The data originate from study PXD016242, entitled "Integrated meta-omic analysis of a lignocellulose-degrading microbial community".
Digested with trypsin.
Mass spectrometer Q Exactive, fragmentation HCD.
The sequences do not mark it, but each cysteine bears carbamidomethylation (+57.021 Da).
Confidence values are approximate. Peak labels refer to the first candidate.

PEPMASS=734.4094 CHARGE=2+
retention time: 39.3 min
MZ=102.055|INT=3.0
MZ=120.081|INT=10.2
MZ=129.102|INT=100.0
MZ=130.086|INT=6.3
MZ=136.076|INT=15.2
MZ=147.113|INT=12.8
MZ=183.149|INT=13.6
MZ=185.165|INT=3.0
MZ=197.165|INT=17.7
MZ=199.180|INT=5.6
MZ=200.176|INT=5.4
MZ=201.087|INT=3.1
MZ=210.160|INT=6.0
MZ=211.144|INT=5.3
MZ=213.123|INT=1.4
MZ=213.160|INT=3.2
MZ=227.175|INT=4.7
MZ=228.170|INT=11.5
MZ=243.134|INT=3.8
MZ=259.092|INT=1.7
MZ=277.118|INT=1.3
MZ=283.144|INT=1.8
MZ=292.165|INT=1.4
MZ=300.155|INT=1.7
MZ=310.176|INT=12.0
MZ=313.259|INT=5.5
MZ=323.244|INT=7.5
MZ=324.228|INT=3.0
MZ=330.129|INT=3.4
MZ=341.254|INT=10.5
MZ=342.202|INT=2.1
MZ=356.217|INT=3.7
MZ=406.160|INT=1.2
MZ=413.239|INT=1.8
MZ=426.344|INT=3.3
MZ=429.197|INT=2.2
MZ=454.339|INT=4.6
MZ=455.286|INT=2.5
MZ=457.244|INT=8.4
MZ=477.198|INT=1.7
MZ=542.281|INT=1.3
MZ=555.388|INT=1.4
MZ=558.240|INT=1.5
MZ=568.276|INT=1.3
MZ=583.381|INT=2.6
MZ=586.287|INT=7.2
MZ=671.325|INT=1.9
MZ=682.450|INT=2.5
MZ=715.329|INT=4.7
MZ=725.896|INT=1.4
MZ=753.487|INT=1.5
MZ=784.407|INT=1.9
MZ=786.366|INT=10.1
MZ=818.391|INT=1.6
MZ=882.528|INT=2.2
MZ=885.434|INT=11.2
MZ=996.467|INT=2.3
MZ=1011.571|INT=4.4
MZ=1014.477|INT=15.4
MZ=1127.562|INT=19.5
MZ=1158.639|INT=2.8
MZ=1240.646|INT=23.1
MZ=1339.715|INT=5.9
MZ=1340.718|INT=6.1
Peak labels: y1 +K 147.113 | y2 +Y 310.176 | y3 +F 457.244 | y4 +E 586.287 | y5 +E 715.329 | y6 +A 786.366 | y7 +V 885.434 | y8 +E 1014.477 | y9 +L 1127.562 | y10 +I 1240.646 | y11 +V 1339.715 | b2 +KV 228.170 | b3 +I 341.254 | b4 +L 454.339 | b5 +E 583.381 | b6 +V 682.450 | b7 +A 753.487 | b8 +E 882.528 | b9 +E 1011.571 | b10 +F 1158.639 | y1-H2O 129.102 | y1-NH3 130.086 | y2-H2O 292.165 | y4-H2O 568.276 | y8-H2O 996.467 | b2-H2O 210.160 | b2-NH3 211.144 | b3-H2O 323.244 | b3-NH3 324.228 | a2 200.176 | a3 313.259 | a4 426.344 | a5 555.388 | parent-NH3^2+ 725.896 | VI-CO internal 185.165 | IL-CO internal 199.180 | AE internal 201.087 | VI internal 213.160 | IL internal 227.175 | LE internal 243.134 | EE internal 259.092 | EF internal 277.118 | EVA internal 300.155 | AEE internal 330.129 | LEV internal 342.202 | ILE internal 356.217 | EEF internal 406.160 | LEVA internal 413.239 | EVAE internal 429.197 | VILE internal 455.286 | AEEF internal 477.198 | imm(E) 102.055 | imm(F) 120.081 | imm(Y) 136.076 | y11 13C 1340.718
Leading candidate: KVILEVAEEFYK (confidence 0.99)
Modifications: none; Formula: C70H110N14O20; Explained intensity: 90%; Backbone bonds with an ion: 11 of 11; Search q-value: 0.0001